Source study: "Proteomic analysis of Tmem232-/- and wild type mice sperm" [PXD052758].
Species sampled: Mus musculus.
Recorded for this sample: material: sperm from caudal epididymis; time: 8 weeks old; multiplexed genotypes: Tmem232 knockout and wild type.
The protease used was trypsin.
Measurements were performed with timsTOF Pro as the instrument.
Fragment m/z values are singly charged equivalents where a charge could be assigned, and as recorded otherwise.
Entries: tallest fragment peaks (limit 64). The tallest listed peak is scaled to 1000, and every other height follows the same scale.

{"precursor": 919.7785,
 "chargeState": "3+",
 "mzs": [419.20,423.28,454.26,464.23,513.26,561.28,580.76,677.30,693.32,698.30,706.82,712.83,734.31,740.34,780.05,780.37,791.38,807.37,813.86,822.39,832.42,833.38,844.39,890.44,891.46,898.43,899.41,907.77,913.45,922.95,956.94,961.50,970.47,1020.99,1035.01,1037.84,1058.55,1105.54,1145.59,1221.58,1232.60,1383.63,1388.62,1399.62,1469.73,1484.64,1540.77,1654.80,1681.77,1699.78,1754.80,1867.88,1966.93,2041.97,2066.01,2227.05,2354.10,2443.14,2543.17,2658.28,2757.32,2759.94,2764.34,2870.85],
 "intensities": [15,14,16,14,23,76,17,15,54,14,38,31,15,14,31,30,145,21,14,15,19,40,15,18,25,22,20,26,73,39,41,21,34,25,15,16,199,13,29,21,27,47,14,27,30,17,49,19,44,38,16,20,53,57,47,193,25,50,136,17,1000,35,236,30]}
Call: TITSQWKEEDATLSSPAVVMPTMGR + a sodium ion in place of a proton (+21.982 Da) (site open)
Estimated probability: 0.90
Competing matches: none close
Source protein: Methylmalonate-semialdehyde/malonate-semialdehyde dehydrogenase [acylating], mitochondrial (Aldh6a1, Q9EQ20)
Marked peaks:
  2757.32 p
  1058.55 y10
  2227.05 y20
  791.38 y7
  2543.17 y23
  561.28 y5
  1966.93 b18
  2066.01 b19
  1681.77 b15-18
  956.94 y18(2+)
  1699.78 b15
  706.82 b12(2+)
  1145.59 y11
  1232.60 y12
  1020.99 y19(2+)
  513.26 b5-18
  961.50 y9
  1221.58 y22(2+)
  1867.88 b17
  1654.80 y16
  464.23 y4
  698.30 b12-17(2+)